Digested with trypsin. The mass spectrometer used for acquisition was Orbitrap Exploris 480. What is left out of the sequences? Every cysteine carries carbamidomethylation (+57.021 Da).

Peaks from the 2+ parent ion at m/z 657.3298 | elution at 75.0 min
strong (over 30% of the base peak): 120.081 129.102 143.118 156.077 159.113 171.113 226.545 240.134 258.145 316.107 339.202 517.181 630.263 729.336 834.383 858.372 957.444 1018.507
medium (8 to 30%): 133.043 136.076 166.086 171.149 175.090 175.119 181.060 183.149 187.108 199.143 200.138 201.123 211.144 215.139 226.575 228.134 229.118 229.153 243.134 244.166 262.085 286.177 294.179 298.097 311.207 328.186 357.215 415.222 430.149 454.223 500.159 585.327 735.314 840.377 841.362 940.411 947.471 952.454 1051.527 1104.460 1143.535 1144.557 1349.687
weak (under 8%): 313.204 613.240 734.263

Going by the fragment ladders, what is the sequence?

Charge 2+ and m/z 657.3298 put the neutral mass of the precursor at 1312.645 Da.

The y series goes from the C-terminus, and its starting value is water plus a proton (19.018):
y1 156.077: +137.059 = H
y2 316.107: +160.030 = C(+57.02)
y3 430.149: +114.042 = N
y4 517.181: +87.032 = S
y5 630.263: +113.082 = L/I
y6 729.336: +99.073 = V
y7 858.372: +129.036 = E
y8 957.444: +99.072 = V
y? 1143.535: +186.091 = perhaps W, or S + V (order unknown)
Difference between MH+ and the last y ion: 170.12 = perhaps A + V, or G + L/I (order unknown)

b series, read from the N-terminus, starting from a proton (1.007):
b2 171.113: +170.106 = perhaps A + V, or G + L/I (order unknown)
b3 258.145: +87.032 = S
b4 357.215: +99.070 = V
b6 585.327: +228.112 = perhaps D + L/I, or E + V, or M + P (order unknown)

Combined: [170.106 Da]SVVEVLSNCH. These steps give only the mass of each gap. L = Leu or Ile.

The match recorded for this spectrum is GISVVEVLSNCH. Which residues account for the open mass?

170.106: GI, 170.106 by calculation
Its calculated mass is 1312.645 Da, and the precursor gives 1312.645.

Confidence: 0.99
Assigned peaks:
- 133.04: immonium C(cam)
- 143.12: a2
- 156.08: y1
- 159.11: internal SV-CO
- 171.11: b2
- 171.15: internal VV-CO
- 187.11: internal SV
- 199.14: internal VV
- 201.12: internal IS
- 229.12: internal VE
- 240.13: b3-H2O
- 258.15: b3
- 286.18: internal SVV
- 298.10: y2-H2O
- 316.11: y2
- 328.19: internal VVE
- 339.20: b4-H2O
- 357.22: b4
- 415.22: internal SVVE
- 430.15: y3
- 500.16: y4-NH3
- 517.18: y4
- 585.33: b6
- 613.24: y5-NH3
- 630.26: y5
- 729.34: y6
- 840.38: y7-H2O
- 841.36: y7-NH3
- 858.37: y7
- 940.41: y8-NH3
- 957.44: y8
- 1143.54: y10